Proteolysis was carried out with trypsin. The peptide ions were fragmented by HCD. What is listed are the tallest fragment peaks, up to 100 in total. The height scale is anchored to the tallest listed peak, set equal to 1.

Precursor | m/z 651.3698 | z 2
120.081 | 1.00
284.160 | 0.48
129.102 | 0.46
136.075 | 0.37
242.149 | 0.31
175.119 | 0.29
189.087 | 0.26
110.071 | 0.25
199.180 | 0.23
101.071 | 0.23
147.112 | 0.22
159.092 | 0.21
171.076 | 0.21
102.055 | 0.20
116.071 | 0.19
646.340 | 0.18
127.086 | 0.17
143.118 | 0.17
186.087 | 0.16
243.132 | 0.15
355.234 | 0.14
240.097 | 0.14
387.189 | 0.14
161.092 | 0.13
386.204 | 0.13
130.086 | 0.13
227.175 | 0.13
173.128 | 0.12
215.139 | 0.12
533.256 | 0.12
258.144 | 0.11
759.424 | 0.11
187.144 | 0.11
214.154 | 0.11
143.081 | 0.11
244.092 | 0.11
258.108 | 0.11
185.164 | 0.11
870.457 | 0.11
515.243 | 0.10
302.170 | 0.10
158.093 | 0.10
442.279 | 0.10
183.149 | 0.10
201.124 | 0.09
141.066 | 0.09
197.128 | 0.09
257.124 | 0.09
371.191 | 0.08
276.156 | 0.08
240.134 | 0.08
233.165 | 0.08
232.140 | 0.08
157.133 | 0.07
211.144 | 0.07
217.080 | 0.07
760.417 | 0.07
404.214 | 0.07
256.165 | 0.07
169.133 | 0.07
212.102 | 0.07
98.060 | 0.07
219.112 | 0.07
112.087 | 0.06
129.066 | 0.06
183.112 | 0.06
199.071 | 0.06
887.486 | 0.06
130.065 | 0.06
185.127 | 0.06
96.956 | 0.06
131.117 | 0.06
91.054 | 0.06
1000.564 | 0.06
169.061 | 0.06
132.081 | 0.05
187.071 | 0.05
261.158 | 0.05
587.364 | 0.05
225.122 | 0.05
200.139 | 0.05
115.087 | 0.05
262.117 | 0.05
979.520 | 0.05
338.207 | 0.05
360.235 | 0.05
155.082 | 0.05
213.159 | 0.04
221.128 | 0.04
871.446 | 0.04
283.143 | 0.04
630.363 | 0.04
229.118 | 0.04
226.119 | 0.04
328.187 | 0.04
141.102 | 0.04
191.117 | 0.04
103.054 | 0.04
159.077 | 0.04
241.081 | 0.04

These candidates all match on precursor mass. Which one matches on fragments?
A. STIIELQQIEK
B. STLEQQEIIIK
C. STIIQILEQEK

Choice C, STIIQILEQEK. Matched b and y ions: 6 for A, 4 for B and 10 for C.

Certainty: secure, 99%
Peak labels: 101.071 imm Q; 102.055 imm E; 129.102 y1-H2O; 130.086 y1-NH3; 147.112 y1; 161.092 a2; 171.076 b2-H2O; 189.087 b2; 258.144 y2-H2O; 276.156 y2; 284.160 b3-H2O; 302.170 b3; 355.234 int(IIQ); 371.191 int(LEQ); 386.204 y3-H2O; 387.189 y3-NH3; 404.214 y3; 515.243 y4-H2O; 533.256 y4; 646.340 y5; 759.424 y6; 870.457 y7-NH3; 887.486 y7; 1000.564 y8